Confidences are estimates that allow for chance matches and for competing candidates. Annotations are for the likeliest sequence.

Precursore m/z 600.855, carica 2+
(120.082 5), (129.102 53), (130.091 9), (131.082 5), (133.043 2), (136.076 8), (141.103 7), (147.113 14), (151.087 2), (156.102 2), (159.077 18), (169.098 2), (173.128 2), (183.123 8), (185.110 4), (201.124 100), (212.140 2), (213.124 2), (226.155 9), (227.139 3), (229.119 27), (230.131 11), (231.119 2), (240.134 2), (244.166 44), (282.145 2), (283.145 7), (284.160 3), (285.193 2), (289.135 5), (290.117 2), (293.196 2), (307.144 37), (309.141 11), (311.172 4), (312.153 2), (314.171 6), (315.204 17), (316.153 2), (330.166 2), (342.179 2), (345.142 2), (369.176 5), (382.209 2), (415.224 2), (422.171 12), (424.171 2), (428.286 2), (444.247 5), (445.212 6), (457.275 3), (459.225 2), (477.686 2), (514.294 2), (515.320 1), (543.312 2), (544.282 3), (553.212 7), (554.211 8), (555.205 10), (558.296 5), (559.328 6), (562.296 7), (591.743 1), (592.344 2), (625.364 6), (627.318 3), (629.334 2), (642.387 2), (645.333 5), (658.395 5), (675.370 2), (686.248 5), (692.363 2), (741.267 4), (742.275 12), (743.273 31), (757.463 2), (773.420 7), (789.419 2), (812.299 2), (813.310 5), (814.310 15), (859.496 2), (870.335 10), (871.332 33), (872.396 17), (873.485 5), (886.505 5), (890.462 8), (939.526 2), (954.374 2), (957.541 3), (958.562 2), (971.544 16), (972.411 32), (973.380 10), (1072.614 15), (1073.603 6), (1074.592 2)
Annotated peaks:
y1 +K 147.113
y2 +P 244.166
y3 +A 315.204
y4 +I 428.286
y5 +M 559.328
y6 +V 658.395
y7 +V 757.463
y9 +VD 971.544
y10 +T 1072.614
b4 444.247
b5 +V 543.312
b6 +V 642.387
b7 +M 773.420
b8 +I 886.505
b9 +A 957.541
y1-H2O 129.102
y2-H2O 226.155
y2-NH3 227.139
b2-H2O 212.140
b2-NH3 213.124
b6-NH3 625.364
b9-H2O 939.526
a5 515.320
p-NH3++ 592.344
Proposed peptides: {"KTVDVVMIAPK": 0.99}
Modifications: none; Calculated monoisotopic mass: 1199.6948 Da; Explained intensity: 27%; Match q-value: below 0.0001; Protein's organism: Brucella abortus; Measured neutral mass: 1199.695 Da
Likely interfering peptide: DLTGAGMMDC(cam)K/2 at m/z 599.75, with b2 229.119, y2 307.144, b3 330.166, y3 422.171, y4 553.212, y6 741.267

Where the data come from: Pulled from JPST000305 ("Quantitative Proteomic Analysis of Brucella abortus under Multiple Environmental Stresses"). The specimen is from Brucella abortus. Experimental condition: strain: 104-M; material: cells. Proteins were proteolysed with trypsin. Instrument used: Q Exactive.